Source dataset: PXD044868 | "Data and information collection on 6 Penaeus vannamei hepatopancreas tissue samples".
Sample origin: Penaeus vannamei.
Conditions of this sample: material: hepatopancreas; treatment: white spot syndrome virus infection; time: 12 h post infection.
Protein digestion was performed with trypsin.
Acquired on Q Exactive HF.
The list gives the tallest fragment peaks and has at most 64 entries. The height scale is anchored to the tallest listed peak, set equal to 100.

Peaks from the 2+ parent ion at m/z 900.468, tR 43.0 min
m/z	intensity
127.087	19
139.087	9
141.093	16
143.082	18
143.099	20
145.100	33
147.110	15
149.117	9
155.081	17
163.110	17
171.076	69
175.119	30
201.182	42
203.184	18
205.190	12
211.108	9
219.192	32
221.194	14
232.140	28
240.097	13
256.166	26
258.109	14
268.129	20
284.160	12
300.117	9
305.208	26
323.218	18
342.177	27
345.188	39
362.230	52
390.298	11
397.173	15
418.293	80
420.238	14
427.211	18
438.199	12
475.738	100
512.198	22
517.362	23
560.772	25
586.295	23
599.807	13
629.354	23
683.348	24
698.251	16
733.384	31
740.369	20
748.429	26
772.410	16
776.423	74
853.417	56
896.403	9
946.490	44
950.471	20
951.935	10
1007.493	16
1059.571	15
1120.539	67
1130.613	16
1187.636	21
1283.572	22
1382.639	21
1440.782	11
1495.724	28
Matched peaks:
175.12 → y(1) +R
232.14 → y(2) +G
733.38 → y(7)
1283.57 → y(11)
1382.64 → y(12) +V
418.29 → b(1) +(itraq8)-L
517.36 → b(2) +V
390.30 → a(1)
Rank 1: (itraq8)-LVC(cam)QFDTTAVEGR 90%
Formula: C70[13C]7H126N21[15N]O25S
Calculated monoisotopic mass: 1798.9190 Da
Explained intensity: 15%
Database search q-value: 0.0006
Organism: Penaeus vannamei
Order not fixed by the main ion series: C3-D6, T7-E11